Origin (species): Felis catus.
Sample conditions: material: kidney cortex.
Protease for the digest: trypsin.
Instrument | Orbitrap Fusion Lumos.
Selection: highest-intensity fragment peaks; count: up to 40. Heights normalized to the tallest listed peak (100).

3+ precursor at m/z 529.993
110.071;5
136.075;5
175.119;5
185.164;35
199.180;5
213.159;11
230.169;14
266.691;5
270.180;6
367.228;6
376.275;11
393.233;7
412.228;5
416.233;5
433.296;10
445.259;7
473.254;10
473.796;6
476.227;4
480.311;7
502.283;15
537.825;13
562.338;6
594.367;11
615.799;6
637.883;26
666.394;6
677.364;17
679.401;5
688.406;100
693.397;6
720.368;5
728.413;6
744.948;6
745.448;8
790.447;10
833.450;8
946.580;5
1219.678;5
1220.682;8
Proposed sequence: VITSLQLTAEK[TMT6plex]R (firm, 99%)
Formula: C67[13C]4H127N18[15N]O21
Calculated monoisotopic mass: 1586.9558 Da
Explained intensity: 57%
Bond coverage: 8 of 11
Stretches of unproven order: L7-E10
Interpreted peaks: 175.119 y1 | 185.164 a2 | 213.159 b2 | 230.169 intact tag | 266.691 y2++ | 473.796 y6++ | 537.825 y7++ | 594.367 y8++ | 637.883 y9++ | 679.401 y10-H2O++ | 688.406 y10++ | 744.948 y11++ | 745.448 y11++ isotope | 946.580 y6